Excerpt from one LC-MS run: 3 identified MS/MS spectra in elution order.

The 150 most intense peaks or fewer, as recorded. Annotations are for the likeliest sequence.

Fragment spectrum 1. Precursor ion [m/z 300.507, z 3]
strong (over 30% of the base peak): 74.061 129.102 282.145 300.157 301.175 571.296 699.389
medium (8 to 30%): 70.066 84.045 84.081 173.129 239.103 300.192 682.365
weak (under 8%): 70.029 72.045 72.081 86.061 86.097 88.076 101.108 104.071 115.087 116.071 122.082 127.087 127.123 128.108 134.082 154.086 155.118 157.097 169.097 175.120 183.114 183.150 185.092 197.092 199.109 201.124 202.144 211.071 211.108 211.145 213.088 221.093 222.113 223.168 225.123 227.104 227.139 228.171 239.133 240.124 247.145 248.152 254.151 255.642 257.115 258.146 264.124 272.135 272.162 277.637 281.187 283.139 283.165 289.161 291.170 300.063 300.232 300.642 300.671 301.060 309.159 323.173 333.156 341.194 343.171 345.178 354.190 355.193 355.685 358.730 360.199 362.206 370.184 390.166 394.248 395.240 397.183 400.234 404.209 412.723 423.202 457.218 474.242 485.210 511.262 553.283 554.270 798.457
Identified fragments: [(70.066, "imm P"), (72.081, "imm V"), (74.061, "a1"), (84.081, "imm K-NH3"), (101.108, "imm K"), (173.129, "a2"), (175.120, "y1"), (183.114, "b2-H2O"), (201.124, "b2"), (228.171, "int. VK"), (272.135, "y2-NH3"), (277.637, "y5-NH3(2+)"), (283.139, "int. PNA"), (289.161, "y2"), (343.171, "y3-NH3"), (360.199, "y3"), (397.183, "int. PNAN"), (457.218, "y4-NH3"), (474.242, "y4"), (554.270, "y5-NH3"), (571.296, "y5"), (682.365, "y6-NH3"), (699.389, "y6"), (798.457, "y7")]
Candidate: TVKPNANR
Estimated confidence: 99%
Formula: C37H66N14O12; Organism: Homo sapiens; Precursor neutral mass: 898.499 Da; Residues whose order the peaks leave open: none

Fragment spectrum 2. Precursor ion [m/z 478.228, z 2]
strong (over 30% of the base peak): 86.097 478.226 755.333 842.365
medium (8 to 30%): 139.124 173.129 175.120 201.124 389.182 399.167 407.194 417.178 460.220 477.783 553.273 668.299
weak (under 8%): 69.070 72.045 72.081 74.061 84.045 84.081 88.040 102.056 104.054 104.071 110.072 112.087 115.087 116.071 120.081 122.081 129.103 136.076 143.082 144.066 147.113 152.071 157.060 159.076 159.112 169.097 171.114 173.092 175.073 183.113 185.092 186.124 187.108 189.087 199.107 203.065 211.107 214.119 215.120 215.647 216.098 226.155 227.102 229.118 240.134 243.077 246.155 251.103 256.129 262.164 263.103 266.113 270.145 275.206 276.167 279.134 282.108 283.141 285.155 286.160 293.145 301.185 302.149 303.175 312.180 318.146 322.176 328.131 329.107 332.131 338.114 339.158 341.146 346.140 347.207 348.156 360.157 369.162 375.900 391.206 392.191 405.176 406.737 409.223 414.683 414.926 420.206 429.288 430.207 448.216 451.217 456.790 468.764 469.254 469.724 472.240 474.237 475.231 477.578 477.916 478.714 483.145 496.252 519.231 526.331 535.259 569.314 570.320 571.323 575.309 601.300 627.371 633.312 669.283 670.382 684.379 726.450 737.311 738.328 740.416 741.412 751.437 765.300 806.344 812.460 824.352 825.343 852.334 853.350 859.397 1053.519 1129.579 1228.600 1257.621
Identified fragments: [(86.097, "imm L/I"), (88.040, "imm D"), (112.087, "imm R-NH3"), (136.076, "imm Y"), (157.060, "int. SS-H2O"), (173.129, "a2"), (175.073, "int. SS"), (175.120, "y1"), (183.113, "b2-H2O"), (201.124, "b2"), (203.065, "int. SD"), (246.155, "y2"), (251.103, "int. SY"), (270.145, "b3-H2O"), (369.162, "y7-H2O(2+)"), (392.191, "y3-NH3"), (409.223, "y3"), (478.226, "prec(2+)"), (496.252, "y4"), (535.259, "y5-H2O"), (553.273, "y5"), (668.299, "y6"), (755.333, "y7"), (824.352, "y8-H2O"), (825.343, "y8-NH3"), (842.365, "y8")]
Candidate: ISSDGSYAR
Estimated confidence: 99%
Formula: C39H62N12O16; Precursor neutral mass: 954.441 Da; Residues whose order the peaks leave open: none

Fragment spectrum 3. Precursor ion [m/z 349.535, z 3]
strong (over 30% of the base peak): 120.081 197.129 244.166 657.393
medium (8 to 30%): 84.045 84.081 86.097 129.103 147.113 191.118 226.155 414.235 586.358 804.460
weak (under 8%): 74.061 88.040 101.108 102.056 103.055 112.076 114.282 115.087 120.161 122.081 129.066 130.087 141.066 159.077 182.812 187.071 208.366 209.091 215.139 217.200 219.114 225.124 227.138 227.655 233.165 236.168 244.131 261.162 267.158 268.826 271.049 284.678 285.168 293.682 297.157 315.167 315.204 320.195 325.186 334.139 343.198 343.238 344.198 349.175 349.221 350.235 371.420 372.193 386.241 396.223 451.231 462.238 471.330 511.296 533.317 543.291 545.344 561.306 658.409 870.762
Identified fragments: [(74.061, "y1(2+)"), (84.045, "imm E-H2O"), (84.081, "imm K-NH3"), (86.097, "imm L/I"), (88.040, "imm D"), (101.108, "imm K"), (102.056, "a1"), (120.081, "imm F"), (129.103, "y1-H2O"), (130.087, "y1-NH3"), (147.113, "y1"), (159.077, "int. AD-CO"), (187.071, "int. AD"), (191.118, "int. FA-CO"), (197.129, "int. VP"), (215.139, "a2"), (219.114, "int. FA"), (225.124, "b2-H2O"), (226.155, "y2-H2O"), (227.138, "y2-NH3"), (227.655, "y4-NH3(2+)"), (233.165, "int. LF-CO"), (236.168, "y4(2+)"), (244.131, "int. DK"), (244.166, "y2"), (261.162, "int. LF"), (268.826, "y7(3+)"), (284.678, "y5-H2O(2+)"), (285.168, "y5-NH3(2+)"), (293.682, "y5(2+)"), (315.167, "int. ADK"), (320.195, "y6-H2O(2+)"), (334.139, "int. FAD"), (343.198, "int. DKV"), (343.238, "y3"), (344.198, "int. DKV iso1"), (372.193, "b3-H2O"), (414.235, "int. ADKV"), (462.238, "int. FADK"), (471.330, "y4"), (586.358, "y5"), (657.393, "y6"), (804.460, "y7")]
Candidate: ELFADKVPK
Estimated confidence: 99%
Formula: C49H79N11O14; Organism: Homo sapiens; Precursor neutral mass: 1045.583 Da; Residues whose order the peaks leave open: E1-L2

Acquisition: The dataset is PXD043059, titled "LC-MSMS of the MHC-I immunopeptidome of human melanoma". Sampled organism(s): Homo sapiens. Protease digestion: not performed. Data were collected on orbitrap.